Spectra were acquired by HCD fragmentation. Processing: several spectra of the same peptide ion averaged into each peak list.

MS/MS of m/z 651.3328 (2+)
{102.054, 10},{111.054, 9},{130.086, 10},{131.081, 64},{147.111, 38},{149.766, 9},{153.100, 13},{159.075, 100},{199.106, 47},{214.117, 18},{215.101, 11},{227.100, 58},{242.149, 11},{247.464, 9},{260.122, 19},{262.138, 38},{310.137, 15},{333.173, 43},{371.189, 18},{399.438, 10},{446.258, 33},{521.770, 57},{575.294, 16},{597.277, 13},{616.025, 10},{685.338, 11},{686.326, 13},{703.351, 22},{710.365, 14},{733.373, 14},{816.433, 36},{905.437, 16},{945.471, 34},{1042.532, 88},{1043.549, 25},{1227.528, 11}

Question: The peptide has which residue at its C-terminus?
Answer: K, lysine.

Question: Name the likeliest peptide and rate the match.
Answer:
  SATPEIQEIADK, 99%

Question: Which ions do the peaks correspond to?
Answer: 102.054 [imm. E], 130.086 [y1-NH3], 131.081 [a2], 147.111 [y1], 159.075 [b2], 199.106 [internal TP], 227.100 [internal PE], 242.149 [internal IQ], 260.122 [b3], 262.138 [y2], 333.173 [y3], 371.189 [internal EIQ], 446.258 [y4], 521.770 [y9++], 575.294 [y5], 597.277 [internal PEIQE], 685.338 [y6-H2O], 686.326 [y6-NH3], 703.351 [y6], 710.365 [internal PEIQEI], 816.433 [y7], 945.471 [y8], 1042.532 [y9], 1043.549 [y9 13C]

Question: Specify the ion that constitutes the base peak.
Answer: Peak m/z 159.075 -> b2: the first 2 residues (SA), charge 1+.

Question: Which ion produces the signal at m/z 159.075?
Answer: The annotation at m/z 159.075 is b2, which stands for the first 2 residues (SA), charge 1+.